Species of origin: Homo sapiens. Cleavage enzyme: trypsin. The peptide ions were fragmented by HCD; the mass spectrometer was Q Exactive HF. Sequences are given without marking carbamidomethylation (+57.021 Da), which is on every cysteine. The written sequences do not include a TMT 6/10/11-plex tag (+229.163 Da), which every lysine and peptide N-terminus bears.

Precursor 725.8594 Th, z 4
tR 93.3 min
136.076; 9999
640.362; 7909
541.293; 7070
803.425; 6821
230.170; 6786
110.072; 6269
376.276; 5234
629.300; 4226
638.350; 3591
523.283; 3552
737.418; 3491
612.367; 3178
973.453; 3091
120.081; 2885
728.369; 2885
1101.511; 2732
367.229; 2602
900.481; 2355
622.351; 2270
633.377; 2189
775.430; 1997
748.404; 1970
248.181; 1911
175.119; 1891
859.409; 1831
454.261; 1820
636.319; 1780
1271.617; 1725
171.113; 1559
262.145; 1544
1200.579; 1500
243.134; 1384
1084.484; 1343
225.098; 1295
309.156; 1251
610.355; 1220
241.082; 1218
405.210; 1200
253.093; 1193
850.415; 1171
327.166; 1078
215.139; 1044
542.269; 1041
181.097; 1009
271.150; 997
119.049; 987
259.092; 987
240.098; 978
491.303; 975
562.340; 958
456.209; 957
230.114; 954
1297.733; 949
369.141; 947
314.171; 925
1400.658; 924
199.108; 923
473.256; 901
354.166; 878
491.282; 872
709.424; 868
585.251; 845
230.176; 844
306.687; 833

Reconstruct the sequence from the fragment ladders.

The precursor ion at m/z 725.8594 carries charge 4+, so its neutral mass is 2899.408 Da.

y series, C-terminal end first, starting from the mass of water plus a proton (19.018):
y1 175.119: +156.101 = R
y3 405.210: +230.091 = possibly E + T, or M + V
y4 542.269: +137.059 = H
y5 629.300: +87.031 = S
y6 728.369: +99.069 = V
y7 859.409: +131.040 = M
y8 973.453: +114.044 = N
y9 1101.511: +128.058 = Q
y10 1200.579: +99.068 = V
y11 1271.617: +71.038 = A
y12 1400.658: +129.041 = E
Beyond the last y ion, up to the whole peptide (MH+): 1499.76 = residues left unassigned

With a proton (1.007) as the starting point, the b ladder from the N-terminus reads:
b1 367.229: +366.222 = H with the terminal +229.16
b2 454.261: +87.032 = S
b3 541.293: +87.032 = S
b4 640.362: +99.069 = V
b5 803.425: +163.063 = Y
b6 900.481: +97.056 = P

Between the cleavages of b 900.481 and y 1400.658, by the precursor mass: 600.28 = residues left unassigned

So far the sequence reads HSSVYP{600.28}EAVQNMVSH{230.091}R, with masses in place of the unread parts.

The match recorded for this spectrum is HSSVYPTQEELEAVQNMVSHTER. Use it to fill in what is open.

600.28 = TQEEL (calculated 600.276)
230.091 = TE (calculated 230.090)
Whole peptide: calculated 2899.397 Da, measured 2899.408.

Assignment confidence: 99%
Peaks accounted for: 175.119 (y1+ +R), 405.210 (y3+ +TE), 542.269 (y4+ +H), 629.300 (y5+ +S), 728.369 (y6+ +V), 859.409 (y7+ +M), 973.453 (y8+ +N), 1101.511 (y9+ +Q), 1200.579 (y10+ +V), 1271.617 (y11+ +A), 1400.658 (y12+ +E), 367.229 (b1+ +H), 454.261 (b2+ +S), 541.293 (b3+ +S), 271.150 (b3++), 640.362 (b4+ +V), 803.425 (b5+ +Y), 900.481 (b6+ +P), 1084.484 (y9-NH3+), 523.283 (b3-H2O+), 262.145 (b3-H2O++), 622.351 (b4-H2O+), 612.367 (a4+), 775.430 (a5+), 171.113 (internal AV), 181.097 (internal PT-H2O), 199.108 (internal PT), 215.139 (internal EL-CO), 225.098 (internal SH), 230.114 (internal TQ), 241.082 (internal EE-H2O), 243.134 (internal EL), 259.092 (internal EE), 309.156 (internal PTQ-H2O), 314.171 (internal LEA), 327.166 (internal PTQ), 456.209 (internal PTQE), 585.251 (internal PTQEE), 110.072 (immonium H), 136.076 (immonium Y), 230.170 (intact tag)